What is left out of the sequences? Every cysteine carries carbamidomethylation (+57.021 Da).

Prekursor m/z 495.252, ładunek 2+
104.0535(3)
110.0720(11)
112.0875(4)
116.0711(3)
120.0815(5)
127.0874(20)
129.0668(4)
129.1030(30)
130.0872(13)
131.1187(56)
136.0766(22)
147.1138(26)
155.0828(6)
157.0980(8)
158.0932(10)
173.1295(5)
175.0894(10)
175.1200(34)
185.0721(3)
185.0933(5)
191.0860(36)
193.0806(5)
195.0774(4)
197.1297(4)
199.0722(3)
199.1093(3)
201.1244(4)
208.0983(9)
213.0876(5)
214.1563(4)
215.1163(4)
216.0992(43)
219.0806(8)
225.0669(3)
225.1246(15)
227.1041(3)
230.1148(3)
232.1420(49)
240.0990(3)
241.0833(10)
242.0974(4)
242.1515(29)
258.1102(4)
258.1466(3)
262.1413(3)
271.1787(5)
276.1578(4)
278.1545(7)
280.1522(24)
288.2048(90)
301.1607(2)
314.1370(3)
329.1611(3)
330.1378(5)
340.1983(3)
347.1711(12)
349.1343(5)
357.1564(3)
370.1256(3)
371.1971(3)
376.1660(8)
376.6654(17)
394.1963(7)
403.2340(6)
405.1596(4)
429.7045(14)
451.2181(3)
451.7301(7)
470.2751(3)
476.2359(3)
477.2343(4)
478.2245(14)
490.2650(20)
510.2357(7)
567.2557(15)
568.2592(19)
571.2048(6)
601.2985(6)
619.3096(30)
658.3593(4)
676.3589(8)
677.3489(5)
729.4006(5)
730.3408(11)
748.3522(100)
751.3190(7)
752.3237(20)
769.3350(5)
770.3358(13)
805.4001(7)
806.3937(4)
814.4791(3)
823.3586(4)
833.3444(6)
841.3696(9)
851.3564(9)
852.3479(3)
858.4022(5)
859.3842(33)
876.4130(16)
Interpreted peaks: 112.0875 imm. R-NH3; 158.0932 y1-NH3; 175.1200 y1; 214.1563 a2; 225.1246 b2-NH3; 242.1515 b2; 271.1787 y2-NH3; 288.2048 y2; 371.1971 b3; 403.2340 y3; 429.7045 y7-H2O 2+; 490.2650 y4; 601.2985 y5-H2O; 619.3096 y5; 730.3408 y6-H2O; 748.3522 y6; 858.4022 y7-H2O; 859.3842 y7-NH3; 876.4130 y7
Possible sequences:
1. LQEESDLR 0.99
Theoretical neutral mass: 988.4825 Da
Intensity explained: 37%
Bonds covered: 7 of 7
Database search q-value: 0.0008
From protein: Eukaryotic translation initiation factor 3 subunit J (Q0ZB73)
Location: 106-113
Order not fixed by the main ion series: none

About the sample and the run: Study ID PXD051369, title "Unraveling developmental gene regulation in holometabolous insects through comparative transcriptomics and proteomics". The sample is from Bombyx mori. Sample details: material: whole animal; time: egg, freshly laid (white); stage: egg. Proteins were subjected to digestion with trypsin. MS/MS on Orbitrap Exploris 480, fragmentation by HCD.